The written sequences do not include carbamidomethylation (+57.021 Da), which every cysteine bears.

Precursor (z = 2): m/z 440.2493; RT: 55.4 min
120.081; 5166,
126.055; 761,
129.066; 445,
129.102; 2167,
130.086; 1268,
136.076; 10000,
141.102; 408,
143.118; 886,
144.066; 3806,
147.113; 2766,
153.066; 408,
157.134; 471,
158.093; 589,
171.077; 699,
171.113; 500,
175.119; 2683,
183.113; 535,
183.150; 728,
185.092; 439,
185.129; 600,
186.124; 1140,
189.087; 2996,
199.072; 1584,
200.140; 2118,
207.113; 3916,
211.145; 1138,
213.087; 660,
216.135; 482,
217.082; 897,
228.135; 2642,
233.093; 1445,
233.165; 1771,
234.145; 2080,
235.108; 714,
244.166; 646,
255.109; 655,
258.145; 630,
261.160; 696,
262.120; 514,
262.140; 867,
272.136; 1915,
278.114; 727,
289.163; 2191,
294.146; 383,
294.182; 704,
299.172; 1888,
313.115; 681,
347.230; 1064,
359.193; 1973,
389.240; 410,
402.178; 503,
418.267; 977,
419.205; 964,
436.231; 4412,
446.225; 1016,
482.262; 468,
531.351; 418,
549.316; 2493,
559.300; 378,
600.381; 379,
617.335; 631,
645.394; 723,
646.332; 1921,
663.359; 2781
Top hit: AYNLALSK
Probability correct: 70%
Next best: AYNIALSK (prob. 25%)
Leucine and isoleucine cannot be told apart here.
Neutral mass: 878.484 Da
Annotation (top candidate): 147.113 = y1 | 234.145 = y2 | 347.230 = y3 | 418.267 = y4 | 531.351 = y5 | 645.394 = y6 | 235.108 = b2 | 129.102 = y1-H2O | 130.086 = y1-NH3 | 216.135 = y2-H2O | 207.113 = a2 | 299.172 = int(NLA) | 136.076 = Imm-Y

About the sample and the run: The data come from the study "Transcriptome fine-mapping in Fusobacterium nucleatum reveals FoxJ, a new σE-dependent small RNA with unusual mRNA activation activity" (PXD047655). Species: Fusobacterium nucleatum subsp. nucleatum ATCC 23726. Conditions of this sample: strain: ATCC 23726; material: cells; genome: NZ_CP028109.1. The proteins underwent trypsin digestion. MS instrument: Orbitrap Fusion | fragmentation: HCD.